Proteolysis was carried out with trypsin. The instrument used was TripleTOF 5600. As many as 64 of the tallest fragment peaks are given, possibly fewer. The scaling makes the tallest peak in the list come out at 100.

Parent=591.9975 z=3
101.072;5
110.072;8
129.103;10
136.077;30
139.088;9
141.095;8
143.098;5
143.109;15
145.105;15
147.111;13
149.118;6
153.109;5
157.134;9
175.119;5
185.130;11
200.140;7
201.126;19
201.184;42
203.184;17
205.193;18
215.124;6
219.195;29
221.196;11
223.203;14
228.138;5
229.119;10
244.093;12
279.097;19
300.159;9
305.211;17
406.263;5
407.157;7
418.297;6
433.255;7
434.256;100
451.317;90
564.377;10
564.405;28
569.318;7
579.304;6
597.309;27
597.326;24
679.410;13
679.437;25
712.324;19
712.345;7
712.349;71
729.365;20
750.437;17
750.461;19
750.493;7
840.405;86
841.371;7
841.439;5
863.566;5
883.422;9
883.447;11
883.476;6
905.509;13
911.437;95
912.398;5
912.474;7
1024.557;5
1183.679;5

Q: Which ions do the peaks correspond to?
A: 451.317 = y1+; 564.405 = y2+; 679.437 = y3+; 750.461 = y4+; 863.566 = y5+; 434.256 = b1+; 597.326 = b2+; 712.345 = b3+; 840.405 = b4+; 911.437 = b5+; 579.304 = b2-H2O+; 406.263 = a1+; 569.318 = a2+; 883.447 = a5+; 157.134 = int AL-CO; 185.130 = int AL; 201.126 = int DL-CO; 229.119 = int DL; 244.093 = int DQ; 279.097 = int YD; 407.157 = int YDQ; 101.072 = imm Q; 136.077 = imm Y; 305.211 = intact tag

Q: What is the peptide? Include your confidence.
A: [+304.2054]-EYDQALADLK[+304.2054] [very strong]

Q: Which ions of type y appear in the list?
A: y1, y2, y3, y4 and y5.

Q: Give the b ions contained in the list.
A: b1, b2, b3, b4 and b5.

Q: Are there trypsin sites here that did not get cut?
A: No missed sites.

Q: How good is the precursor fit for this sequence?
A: Expected m/z 591.9996; deviation -3.6 ppm.